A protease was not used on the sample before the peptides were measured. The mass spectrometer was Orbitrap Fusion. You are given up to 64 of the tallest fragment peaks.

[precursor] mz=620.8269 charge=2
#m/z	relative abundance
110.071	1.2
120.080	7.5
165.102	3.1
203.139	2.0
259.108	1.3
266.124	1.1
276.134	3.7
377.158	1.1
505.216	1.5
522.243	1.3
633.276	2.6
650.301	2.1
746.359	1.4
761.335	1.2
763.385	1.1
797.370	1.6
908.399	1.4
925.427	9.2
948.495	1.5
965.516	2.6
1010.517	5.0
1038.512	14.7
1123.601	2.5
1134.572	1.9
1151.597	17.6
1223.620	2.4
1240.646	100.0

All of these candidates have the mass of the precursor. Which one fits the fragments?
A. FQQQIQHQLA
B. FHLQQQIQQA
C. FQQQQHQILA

C; FQQQQHQILA. Matching the b and y ions to the spectrum gives 5 for A, 1 for B and 7 for C.

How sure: very high, 99%
Fragment annotation: imm(H) (110.071) | imm(F) (120.080) | y2 (203.139) | b2-NH3 (259.108) | b2 (276.134) | int(QQQH) (522.243) | b6 (797.370) | b7-NH3 (908.399) | b7 (925.427) | y8-NH3 (948.495) | y8 (965.516) | a8 (1010.517) | b8 (1038.512) | a9 (1123.601) | b9-NH3 (1134.572) | b9 (1151.597) | precursor (1240.646)